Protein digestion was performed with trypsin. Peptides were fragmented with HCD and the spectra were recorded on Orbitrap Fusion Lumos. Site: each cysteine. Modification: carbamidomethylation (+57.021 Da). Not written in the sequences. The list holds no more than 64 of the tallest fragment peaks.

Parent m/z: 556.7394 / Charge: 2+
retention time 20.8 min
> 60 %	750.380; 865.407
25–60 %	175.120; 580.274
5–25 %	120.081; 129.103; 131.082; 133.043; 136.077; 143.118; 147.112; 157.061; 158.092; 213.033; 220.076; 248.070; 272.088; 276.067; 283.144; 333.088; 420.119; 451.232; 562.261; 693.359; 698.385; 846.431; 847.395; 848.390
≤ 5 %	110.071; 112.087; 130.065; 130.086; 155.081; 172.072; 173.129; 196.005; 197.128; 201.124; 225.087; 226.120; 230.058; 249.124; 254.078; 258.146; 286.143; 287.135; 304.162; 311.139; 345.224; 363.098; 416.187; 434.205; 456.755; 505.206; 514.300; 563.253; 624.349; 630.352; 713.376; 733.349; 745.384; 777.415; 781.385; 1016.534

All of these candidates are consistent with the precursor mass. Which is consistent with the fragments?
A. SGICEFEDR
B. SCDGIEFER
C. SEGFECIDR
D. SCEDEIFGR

B, sequence SCDGIEFER. b and y ions matched in the spectrum: 2 for A, 10 for B, 2 for C and 3 for D.

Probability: 0.99
Peak identities: 175.120 [y1], 304.162 [y2], 451.232 [y3], 580.274 [y4], 693.359 [y5], 750.380 [y6], 865.407 [y7], 248.070 [b2], 363.098 [b3], 420.119 [b4], 158.092 [y1-17], 287.135 [y2-17], 434.205 [y3-17], 562.261 [y4-18], 563.253 [y4-17], 733.349 [y6-17], 847.395 [y7-18], 230.058 [b2-18], 220.076 [a2], 276.067 [internal-CD], 333.088 [internal-CDG], 112.087 [immonium R-17], 120.081 [immonium F], 133.043 [immonium C(cam)]